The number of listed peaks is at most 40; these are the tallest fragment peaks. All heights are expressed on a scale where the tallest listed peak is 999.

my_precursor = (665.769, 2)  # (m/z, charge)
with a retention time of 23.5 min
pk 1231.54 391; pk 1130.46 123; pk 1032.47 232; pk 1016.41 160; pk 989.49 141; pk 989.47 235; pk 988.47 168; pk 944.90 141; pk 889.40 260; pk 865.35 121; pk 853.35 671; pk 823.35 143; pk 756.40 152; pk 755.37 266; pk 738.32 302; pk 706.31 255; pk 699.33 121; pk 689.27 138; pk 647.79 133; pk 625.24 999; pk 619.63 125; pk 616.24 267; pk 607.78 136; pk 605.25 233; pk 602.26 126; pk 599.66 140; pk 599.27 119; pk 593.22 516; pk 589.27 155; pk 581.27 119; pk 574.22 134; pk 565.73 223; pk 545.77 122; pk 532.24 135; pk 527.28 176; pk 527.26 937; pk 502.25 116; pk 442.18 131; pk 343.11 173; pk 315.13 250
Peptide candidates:
#1 AENYDIPS[Phospho]ADR 99%
PTMs: phosphorylation on S8
Molecular formula: C52H80N15O24P
Backbone bonds with an ion: 5 of 10
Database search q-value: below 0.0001
Protein: Ubiquitin-like modifier-activating enzyme 1 (UBA1, P22314)
Organism: Homo sapiens
Neutral mass: 1329.523 Da
Identified fragments: 315.13: b3, 527.26: y5-98, 565.73: y9^2, 581.27: y10-98^2, 593.22: b5, 625.24: y5, 689.27: b6-17, 706.31: b6, 738.32: y6, 755.37: y7-98, 853.35: y7, 1016.41: y8, 1032.47: y9-98, 1130.46: y9

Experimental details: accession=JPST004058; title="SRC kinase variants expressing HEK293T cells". Sample source (organism): Homo sapiens. Cleaved with trypsin.